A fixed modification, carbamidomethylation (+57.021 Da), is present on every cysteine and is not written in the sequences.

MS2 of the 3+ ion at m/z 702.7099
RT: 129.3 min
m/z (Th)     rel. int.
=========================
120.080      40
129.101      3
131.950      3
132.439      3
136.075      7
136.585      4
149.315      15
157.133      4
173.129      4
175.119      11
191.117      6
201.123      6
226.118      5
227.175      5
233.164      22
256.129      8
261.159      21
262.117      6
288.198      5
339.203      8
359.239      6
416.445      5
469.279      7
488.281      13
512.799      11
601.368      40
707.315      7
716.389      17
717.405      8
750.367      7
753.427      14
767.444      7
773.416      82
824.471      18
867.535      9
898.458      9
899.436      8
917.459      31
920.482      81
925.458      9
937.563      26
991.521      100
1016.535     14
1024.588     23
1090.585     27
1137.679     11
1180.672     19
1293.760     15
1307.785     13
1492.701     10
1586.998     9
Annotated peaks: 175.12 = y1; 288.20 = y2; 359.24 = y3; 488.28 = y4; 601.37 = y5; 716.39 = y6; 773.42 = y7; 920.48 = y8; 991.52 = y9; 1090.59 = y10; 261.16 = b2; 917.46 = b8; 1016.54 = b9; 233.16 = a2; 227.18 = int II; 120.08 = Imm-F
Leading candidate: FIILDEGEVVAFGDLEALR [0.99]
Mods: none
Monoisotopic mass: 2105.1045 Da
Share of listed intensity explained: 61%
Precursor neutral mass: 2105.108 Da

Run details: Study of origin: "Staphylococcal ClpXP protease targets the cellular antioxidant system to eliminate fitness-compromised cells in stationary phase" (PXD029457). The biological material was derived from Staphylococcus aureus. The peptides result from digestion with trypsin. These spectra were measured on Orbitrap Fusion Lumos.